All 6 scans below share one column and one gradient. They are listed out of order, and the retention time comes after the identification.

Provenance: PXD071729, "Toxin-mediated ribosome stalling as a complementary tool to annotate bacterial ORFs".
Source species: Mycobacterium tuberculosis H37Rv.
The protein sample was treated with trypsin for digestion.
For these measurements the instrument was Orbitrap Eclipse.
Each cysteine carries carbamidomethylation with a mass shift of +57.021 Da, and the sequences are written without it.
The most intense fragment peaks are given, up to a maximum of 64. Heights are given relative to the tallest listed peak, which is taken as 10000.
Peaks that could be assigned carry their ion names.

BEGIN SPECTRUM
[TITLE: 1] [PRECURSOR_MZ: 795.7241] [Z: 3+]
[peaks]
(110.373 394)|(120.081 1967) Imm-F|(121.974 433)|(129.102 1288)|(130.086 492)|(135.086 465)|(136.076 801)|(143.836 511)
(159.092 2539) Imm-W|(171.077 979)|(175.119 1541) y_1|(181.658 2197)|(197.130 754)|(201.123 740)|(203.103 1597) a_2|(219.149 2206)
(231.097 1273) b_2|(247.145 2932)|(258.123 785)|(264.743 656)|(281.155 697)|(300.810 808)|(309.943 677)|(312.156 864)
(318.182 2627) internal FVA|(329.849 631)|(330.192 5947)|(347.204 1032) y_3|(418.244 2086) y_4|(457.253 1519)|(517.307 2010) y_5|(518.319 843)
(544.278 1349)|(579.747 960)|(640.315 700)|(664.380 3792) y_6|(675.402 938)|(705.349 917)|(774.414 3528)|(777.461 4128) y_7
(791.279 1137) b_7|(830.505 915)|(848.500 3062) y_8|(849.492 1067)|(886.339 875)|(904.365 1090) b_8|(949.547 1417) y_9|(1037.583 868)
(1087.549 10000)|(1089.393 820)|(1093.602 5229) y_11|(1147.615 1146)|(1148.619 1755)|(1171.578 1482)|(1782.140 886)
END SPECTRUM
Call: TEGDSWDITTSVGSTALFVATAR [99%]
tR = 123.4 min

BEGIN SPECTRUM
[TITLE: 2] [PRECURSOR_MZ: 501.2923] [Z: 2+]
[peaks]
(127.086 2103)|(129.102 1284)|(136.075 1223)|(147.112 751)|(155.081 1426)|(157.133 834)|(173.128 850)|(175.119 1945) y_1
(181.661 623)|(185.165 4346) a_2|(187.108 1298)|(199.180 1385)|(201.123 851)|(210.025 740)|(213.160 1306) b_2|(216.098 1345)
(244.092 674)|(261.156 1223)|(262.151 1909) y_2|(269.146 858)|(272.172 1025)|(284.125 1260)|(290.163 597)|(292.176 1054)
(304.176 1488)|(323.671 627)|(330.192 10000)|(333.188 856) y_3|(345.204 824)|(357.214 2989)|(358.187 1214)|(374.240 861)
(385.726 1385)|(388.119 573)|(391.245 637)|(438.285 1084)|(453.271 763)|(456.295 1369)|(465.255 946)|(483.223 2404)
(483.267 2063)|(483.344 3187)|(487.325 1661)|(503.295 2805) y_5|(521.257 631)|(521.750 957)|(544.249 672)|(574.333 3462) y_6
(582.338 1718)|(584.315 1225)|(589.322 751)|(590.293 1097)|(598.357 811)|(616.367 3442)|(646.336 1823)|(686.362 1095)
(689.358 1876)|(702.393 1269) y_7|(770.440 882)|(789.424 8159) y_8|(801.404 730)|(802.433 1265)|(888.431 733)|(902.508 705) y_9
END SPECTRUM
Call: VLSQAGIASR [99%]
tR = 40.5 min

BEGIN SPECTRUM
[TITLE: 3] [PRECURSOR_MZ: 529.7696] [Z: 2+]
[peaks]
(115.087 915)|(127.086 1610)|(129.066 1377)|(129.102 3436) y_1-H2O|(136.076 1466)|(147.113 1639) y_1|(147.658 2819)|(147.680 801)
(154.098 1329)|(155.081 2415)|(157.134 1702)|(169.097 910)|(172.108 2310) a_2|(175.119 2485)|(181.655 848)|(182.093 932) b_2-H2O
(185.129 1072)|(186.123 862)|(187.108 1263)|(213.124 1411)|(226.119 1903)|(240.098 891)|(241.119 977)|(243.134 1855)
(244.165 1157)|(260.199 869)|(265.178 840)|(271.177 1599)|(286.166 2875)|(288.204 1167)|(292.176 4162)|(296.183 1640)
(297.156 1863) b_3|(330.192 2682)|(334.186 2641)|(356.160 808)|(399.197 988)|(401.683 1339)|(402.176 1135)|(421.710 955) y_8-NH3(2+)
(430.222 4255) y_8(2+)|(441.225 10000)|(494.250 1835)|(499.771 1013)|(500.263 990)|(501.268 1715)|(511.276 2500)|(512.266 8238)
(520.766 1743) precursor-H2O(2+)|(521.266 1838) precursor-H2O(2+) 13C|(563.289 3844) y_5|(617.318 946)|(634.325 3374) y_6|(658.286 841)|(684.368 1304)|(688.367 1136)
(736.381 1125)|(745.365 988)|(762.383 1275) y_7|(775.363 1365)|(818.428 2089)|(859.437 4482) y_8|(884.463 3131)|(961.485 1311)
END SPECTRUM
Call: QAPQAPSTMK [99%]
tR = 31.5 min

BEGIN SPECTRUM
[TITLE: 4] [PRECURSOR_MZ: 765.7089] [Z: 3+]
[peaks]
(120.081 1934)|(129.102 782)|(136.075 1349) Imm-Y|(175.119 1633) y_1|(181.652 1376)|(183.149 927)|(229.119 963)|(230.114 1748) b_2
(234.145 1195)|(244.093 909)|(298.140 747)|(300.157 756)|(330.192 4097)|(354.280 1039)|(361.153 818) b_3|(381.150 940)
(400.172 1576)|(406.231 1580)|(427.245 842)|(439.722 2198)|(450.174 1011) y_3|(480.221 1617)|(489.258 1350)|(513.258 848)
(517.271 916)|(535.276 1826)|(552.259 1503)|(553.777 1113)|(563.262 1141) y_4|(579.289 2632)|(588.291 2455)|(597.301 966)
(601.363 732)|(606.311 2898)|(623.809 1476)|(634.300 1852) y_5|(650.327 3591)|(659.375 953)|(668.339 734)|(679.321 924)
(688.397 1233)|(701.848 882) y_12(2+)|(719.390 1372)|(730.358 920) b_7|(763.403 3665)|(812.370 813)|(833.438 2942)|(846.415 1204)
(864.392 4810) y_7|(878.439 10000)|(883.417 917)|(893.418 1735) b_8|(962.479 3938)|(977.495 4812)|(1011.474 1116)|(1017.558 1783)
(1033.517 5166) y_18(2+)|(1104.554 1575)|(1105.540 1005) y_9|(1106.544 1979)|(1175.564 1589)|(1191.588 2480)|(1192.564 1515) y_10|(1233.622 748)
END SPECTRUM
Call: TQMLQAGYPLSQITEALCDR [99%]
Probably mixed in: DGAHVVAIDVESAAENLAETASK/3 at m/z 766.38, with y_2 at 234.145 | b_3 at 244.093 | b_4 at 381.150 | y_4 at 406.231 | b_5 at 480.221 | y_5 at 535.276 | b_6 at 579.289 | y_6 at 606.311 | b_7 at 650.327 | y_7 at 719.390 | y_8 at 833.438 | b_9 at 878.439 | y_9 at 962.479 | y_11 at 1104.554 | b_11 at 1106.544 | y_12 at 1191.588
tR = 128.2 min

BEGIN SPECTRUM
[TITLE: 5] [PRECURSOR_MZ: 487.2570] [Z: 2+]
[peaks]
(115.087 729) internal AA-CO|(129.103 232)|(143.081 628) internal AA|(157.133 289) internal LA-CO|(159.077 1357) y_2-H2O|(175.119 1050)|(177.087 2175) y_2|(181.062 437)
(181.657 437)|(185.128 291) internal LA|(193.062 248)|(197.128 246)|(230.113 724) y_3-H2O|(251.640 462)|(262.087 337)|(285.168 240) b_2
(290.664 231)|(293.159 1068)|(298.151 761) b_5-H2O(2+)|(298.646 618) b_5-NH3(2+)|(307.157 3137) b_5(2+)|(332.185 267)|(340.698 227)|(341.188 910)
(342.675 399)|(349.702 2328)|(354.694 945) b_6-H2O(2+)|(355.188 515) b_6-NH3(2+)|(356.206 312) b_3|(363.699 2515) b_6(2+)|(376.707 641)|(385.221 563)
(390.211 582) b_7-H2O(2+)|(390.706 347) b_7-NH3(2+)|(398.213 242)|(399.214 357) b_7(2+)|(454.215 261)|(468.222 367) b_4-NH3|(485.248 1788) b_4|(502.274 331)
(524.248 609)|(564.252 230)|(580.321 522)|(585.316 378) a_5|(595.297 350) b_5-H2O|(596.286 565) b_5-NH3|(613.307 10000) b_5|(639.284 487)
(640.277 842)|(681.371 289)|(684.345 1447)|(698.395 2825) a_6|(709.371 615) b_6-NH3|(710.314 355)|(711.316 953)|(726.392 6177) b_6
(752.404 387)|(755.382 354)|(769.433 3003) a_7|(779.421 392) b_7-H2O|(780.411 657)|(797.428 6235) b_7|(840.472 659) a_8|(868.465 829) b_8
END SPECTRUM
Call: QRAEQLAAS [99%]
tR = 25.9 min

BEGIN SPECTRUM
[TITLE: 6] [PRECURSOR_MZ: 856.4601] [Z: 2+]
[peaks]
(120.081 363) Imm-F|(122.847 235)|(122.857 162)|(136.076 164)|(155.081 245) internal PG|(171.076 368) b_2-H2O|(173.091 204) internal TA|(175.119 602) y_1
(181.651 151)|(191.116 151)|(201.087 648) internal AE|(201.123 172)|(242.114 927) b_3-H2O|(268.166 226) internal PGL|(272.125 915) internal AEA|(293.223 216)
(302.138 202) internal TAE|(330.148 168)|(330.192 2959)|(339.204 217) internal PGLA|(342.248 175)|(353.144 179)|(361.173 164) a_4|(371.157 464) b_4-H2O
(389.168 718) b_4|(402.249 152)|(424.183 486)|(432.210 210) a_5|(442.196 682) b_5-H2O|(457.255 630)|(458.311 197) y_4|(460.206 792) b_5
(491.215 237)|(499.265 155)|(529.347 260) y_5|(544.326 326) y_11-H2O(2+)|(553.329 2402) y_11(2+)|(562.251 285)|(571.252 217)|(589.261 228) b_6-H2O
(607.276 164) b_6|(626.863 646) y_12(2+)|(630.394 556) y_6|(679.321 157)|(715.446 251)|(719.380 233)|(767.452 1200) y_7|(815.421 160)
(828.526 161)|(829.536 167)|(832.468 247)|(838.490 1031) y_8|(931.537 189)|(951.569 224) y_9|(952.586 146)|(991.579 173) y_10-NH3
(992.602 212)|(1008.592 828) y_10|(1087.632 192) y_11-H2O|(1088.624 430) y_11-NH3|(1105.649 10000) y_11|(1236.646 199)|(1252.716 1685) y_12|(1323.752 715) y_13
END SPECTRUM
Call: STAEAFPGLAHTAALVR [99%]
tR = 124.9 min